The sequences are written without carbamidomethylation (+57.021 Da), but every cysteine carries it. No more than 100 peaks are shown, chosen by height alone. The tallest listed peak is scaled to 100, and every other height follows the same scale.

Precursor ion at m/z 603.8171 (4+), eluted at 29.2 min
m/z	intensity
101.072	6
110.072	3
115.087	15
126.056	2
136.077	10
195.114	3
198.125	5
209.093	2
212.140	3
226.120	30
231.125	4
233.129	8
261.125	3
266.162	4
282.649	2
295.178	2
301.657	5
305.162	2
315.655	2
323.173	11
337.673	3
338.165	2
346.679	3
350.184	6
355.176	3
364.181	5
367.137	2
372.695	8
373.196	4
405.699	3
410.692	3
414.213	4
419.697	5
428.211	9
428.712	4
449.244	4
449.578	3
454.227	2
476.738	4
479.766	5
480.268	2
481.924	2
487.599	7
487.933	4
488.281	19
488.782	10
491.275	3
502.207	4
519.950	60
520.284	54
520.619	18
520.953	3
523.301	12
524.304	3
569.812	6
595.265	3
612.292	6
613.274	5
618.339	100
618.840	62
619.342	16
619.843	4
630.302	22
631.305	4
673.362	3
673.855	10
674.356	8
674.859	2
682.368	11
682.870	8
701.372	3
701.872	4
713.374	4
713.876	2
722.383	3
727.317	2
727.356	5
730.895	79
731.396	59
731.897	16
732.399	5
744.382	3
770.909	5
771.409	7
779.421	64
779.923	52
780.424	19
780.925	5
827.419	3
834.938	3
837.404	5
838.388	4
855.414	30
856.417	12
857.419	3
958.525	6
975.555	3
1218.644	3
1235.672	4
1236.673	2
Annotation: y11++ 618.339 | y13++ 730.895 | y14++ 779.421 | y11++ isotope 618.840 | y14+++ 519.950 | y13++ isotope 731.396 | y14+++ isotope 520.284 | y14++ isotope 779.923 | internal-PQ 226.120 | b7+ 855.414 | b5+ 630.302 | y9++ 488.281 | y14++ 2nd isotope 780.424 | y14+++ 2nd isotope 520.619 | y11++ 2nd isotope 619.342 | y13++ 2nd isotope 731.897 | y5+ 523.301 | b7+ isotope 856.417 | y12++ 682.368 | internal-PQP 323.173 | y12-NH3++ 673.855 | y9++ isotope 488.782 | Y immonium 136.077 | b7++ 428.211 | y12-NH3++ isotope 674.356 | internal-YP-CO 233.129 | y12++ isotope 682.870 | y14-NH3++ isotope 771.409 | y13+++ 487.599 | y10++ 569.812 | b5-H2O+ 612.292 | y9-NH3+ 958.525 | Q immonium 101.072 | y14-NH3++ 770.909 | internal-PQ-CO 198.125 | b6++ 364.181 | b7-H2O+ 837.404 | b5-NH3+ 613.274 | y9-NH3++ 479.766 | b7-NH3++ 419.697 | y13++ 3rd isotope 732.399 | y14++ 3rd isotope 780.925 | b6+ 727.356 | b5+ isotope 631.305 | b7-NH3+ 838.388 | b8++ 476.738 | y11+ 1235.672 | b2+ 266.162 | y11++ 3rd isotope 619.843 | y13+++ isotope 487.933 | b7++ isotope 428.712 | internal-PYPAQR 713.374 | internal-HNSY 502.207 | y14+++ 3rd isotope 520.953 | y11-NH3+ 1218.644 | y5+ isotope 524.304 | internal-PP 195.114 | internal-YP 261.125 | a7+ 827.419 | b7+ 2nd isotope 857.419 | y9+ 975.555 | H immonium 110.072 | b6-H2O++ 355.176 | y15-NH3++ 834.938 | y13-NH3++ 722.383 | y11+ isotope 1236.673 | y12-NH3++ 2nd isotope 674.859 | y9-NH3++ isotope 480.268 | b5++ 315.655
Candidate: KHNSYPQPPQPYPAQRPPGPR, 99%
Modifications: none
Chemical formula: C109H162N34O29
Calculated mass: 2411.2247 Da
Mass error: +6.0 ppm
Cleavages seen: 10 of 20
Precursor neutral mass: 2411.239 Da

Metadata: Sample from Homo sapiens. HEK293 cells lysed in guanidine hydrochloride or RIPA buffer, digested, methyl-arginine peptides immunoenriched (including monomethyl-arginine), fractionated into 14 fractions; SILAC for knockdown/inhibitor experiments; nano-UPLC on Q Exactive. The sample was digested using trypsin. Precursor fragmentation: HCD.